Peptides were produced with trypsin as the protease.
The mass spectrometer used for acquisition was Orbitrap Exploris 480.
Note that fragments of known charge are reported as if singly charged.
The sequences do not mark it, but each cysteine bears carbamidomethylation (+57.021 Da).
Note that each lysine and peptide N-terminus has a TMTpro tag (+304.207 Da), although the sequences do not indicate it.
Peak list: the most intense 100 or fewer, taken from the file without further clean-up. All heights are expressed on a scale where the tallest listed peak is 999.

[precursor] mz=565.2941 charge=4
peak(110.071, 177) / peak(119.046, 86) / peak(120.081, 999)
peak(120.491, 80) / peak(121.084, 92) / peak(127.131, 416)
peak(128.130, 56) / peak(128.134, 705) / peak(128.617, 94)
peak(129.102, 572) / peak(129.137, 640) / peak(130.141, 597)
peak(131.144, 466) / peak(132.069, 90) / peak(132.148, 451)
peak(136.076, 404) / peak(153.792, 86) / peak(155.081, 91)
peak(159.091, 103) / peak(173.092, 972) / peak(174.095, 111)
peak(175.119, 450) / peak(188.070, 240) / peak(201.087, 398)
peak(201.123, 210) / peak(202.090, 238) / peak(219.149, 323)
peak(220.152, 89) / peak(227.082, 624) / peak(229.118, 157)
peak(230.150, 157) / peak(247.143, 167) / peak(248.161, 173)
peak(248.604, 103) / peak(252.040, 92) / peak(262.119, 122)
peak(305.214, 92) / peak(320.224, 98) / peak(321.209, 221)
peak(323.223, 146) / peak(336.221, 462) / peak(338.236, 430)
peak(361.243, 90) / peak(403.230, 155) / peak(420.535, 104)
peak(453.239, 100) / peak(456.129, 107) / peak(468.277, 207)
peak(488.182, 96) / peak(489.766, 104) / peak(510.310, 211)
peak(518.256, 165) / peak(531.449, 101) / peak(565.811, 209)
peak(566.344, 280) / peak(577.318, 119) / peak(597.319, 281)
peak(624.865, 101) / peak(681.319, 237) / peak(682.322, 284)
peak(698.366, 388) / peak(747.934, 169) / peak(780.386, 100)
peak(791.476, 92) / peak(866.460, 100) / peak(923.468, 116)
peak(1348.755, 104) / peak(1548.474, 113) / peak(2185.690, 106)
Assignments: 175.12 is y1 +R, 403.23 is y3 +ID, 518.26 is y4 +D, 681.32 is y5 +Y, 780.39 is y6 +V, 468.28 is b1 +Y, 597.32 is b2 +E, 698.37 is b3 +T, 866.46 is b5 +PA, 136.08 is Y immonium, 305.21 is tag ion, 127.13 is reporter, 128.13 is reporter, 128.13 is reporter, 129.14 is reporter, 130.14 is reporter, 131.14 is reporter, 132.15 is reporter
Possible peptides:
1. YETPAGTQLAAAVYDIDR [confident, 99%]
Elemental formula: C94[13C]7H157N23[15N]2O33
Calculated mass: 2257.1551 Da
Precursor mass error: -3.5 ppm
Explained intensity: 36%
Measured neutral mass: 2257.147 Da
Order not shown by the fragments: P4-A5, G6-A12, I16-D17